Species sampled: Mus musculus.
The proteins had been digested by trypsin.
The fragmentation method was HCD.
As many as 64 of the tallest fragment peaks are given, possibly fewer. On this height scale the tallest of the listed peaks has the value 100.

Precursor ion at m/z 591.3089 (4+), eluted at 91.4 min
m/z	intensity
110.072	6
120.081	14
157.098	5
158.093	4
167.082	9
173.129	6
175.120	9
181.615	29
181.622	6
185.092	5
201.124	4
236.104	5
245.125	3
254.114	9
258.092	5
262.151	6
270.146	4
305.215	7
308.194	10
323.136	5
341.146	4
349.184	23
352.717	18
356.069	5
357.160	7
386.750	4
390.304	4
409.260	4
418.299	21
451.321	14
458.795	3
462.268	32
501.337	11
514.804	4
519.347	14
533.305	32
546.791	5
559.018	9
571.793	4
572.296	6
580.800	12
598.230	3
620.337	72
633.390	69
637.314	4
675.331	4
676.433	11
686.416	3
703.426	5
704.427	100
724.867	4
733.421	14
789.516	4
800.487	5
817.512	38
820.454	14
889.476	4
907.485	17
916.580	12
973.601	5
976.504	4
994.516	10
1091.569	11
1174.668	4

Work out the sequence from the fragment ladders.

The precursor appears at m/z 591.3089 with charge 4+; its neutral mass is 2361.206 Da.

Stepping through the y ions from the C-terminus, beginning from water plus a proton (19.018):
y1 175.120: +156.102 = R
y2 262.151: +87.031 = S
y3 349.184: +87.033 = S
y4 462.268: +113.084 = L/I
y5 533.305: +71.037 = A
y6 620.337: +87.032 = S
y7 733.421: +113.084 = L/I
y8 820.454: +87.033 = S
y9 907.485: +87.031 = S
y10 994.516: +87.031 = S
y11 1091.569: +97.053 = P
MH+ - last y ion: 1270.64 = an unresolved gap

b ladder (N-terminus first), start = proton (1.007):
b1 418.299: +417.292 = L/I with the terminal +304.21
b2 519.347: +101.048 = T
b3 633.390: +114.043 = N
b4 704.427: +71.037 = A
b5 817.512: +113.085 = L/I
b6 916.580: +99.068 = V
b7 973.601: +57.021 = G

The complement of y 1091.569 lies 298.05 from b 973.601: an unresolved gap

Combined: [TMTpro]-LTNALVG{298.05}PSSSLSALSSR. These steps give only the mass of each gap. L is written for L/I.

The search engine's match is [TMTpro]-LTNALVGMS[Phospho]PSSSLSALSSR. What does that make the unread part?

MS[Phospho] weighs 298.039, for the gap of 298.05.
The whole peptide comes to 2361.194 Da, against 2361.206 measured.

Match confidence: confident
Fragment ions: 157.098: internal VG, 158.093: y(1)-NH3, 167.082: internal PS-H2O, 173.129: internal SL-CO, 175.120: y(1), 185.092: internal PS, 201.124: internal SL, 245.125: y(2)-NH3, 262.151: y(2), 305.215: whole tag, 349.184: y(3), 356.069: internal GMS[Phospho], 390.304: a(1), 418.299: b(1), 462.268: y(4), 501.337: b(2)-H2O, 519.347: b(2), 533.305: y(5), 580.800: y(12)-H3PO4 2+, 620.337: y(6), 633.390: b(3), 676.433: a(4), 686.416: b(4)-H2O, 704.427: b(4), 733.421: y(7), 789.516: a(5), 800.487: b(5)-NH3, 817.512: b(5), 820.454: y(8), 889.476: y(9)-H2O, 907.485: y(9), 916.580: b(6), 973.601: b(7), 976.504: y(10)-H2O, 994.516: y(10), 1091.569: y(11)